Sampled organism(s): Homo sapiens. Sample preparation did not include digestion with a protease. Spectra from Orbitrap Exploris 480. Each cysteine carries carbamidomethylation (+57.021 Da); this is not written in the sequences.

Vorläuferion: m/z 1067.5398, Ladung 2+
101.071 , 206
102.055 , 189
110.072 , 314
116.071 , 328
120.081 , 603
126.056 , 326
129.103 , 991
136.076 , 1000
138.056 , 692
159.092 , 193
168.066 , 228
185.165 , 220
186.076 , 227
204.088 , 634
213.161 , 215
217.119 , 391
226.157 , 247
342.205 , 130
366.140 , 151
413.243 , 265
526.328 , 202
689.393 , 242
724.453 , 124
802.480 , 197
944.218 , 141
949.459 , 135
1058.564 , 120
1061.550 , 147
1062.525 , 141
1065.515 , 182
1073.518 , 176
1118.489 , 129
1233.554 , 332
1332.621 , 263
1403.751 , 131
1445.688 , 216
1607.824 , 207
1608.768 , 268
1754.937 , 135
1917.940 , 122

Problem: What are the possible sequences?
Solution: LVEALYLVCGERGFFYTP
Reliability: 0.99

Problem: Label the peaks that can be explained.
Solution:
- 136.076: imm. Y
- 120.081: imm. F
- 217.119: y2
- 1233.554: y10
- 116.071: y1
- 1608.768: y13
- 413.243: b4
- 1332.621: y11
- 689.393: b6
- 185.165: a2
- 1445.688: y12
- 213.161: b2
- 1607.824: b14
- 526.328: b5
- 802.480: b7
- 102.055: imm. E
- 1073.518: y9
- 1754.937: b15
- 1403.751: b12
- 342.205: b3
- 1917.940: b16

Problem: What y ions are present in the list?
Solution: y1, y2, y9, y10, y11, y12 and y13.